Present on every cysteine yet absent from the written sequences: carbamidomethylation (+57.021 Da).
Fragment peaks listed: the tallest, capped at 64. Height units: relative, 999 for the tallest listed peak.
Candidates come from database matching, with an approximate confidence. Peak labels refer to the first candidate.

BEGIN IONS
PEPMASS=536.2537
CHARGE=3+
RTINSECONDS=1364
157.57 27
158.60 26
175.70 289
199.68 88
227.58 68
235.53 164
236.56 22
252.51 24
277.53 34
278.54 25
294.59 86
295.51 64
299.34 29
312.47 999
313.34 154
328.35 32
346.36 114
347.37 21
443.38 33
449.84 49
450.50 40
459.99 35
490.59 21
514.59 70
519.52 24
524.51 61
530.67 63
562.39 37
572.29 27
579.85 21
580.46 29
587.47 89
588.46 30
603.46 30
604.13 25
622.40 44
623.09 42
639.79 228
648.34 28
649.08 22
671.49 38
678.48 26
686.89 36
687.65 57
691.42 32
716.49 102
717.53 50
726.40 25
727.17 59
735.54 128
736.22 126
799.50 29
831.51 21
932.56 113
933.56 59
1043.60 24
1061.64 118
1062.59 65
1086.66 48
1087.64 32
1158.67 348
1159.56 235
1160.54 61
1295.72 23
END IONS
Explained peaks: y2 (312.47); y4 (524.51); y5 (671.49); y8(2+) (514.59); y12(2+) (735.54); b2 (235.53); b5 (580.46); b11 (1295.72); b5-H2O (562.39); y7-H2O(3+) or y2-H2O (294.59); b3-H2O or b6-H2O(2+) (346.36)
Suggested sequence: HPETDEARFPDHR
Assignment confidence: 99%
Formula: C68H99N23O23
Monoisotopic mass: 1605.7284 Da
Bond coverage: 6 of 12
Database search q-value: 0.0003
Protein match: Reiske iron-sulfur protein, mitochondrial (Tb09.211.4700, Q38D40)
Residues: 217-229
Order taken from the database: E3-D5, E6-R8, P10-D11, H12-R13

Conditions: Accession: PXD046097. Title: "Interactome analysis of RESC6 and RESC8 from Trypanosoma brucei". Biological source: Trypanosoma brucei. Recorded for this sample: strain: procyclic form 29-13; material: mitochondrial extract; extract: streptavidin pulldown of biotinylated proteins; genotype: RESC6-TurboID, RESC14 RNAi. The enzyme used for digestion was trypsin. The mass spectrometer used was Orbitrap Fusion Lumos, with HCD as the fragmentation method. MS2 resolution: low (0.5 m/z tolerance).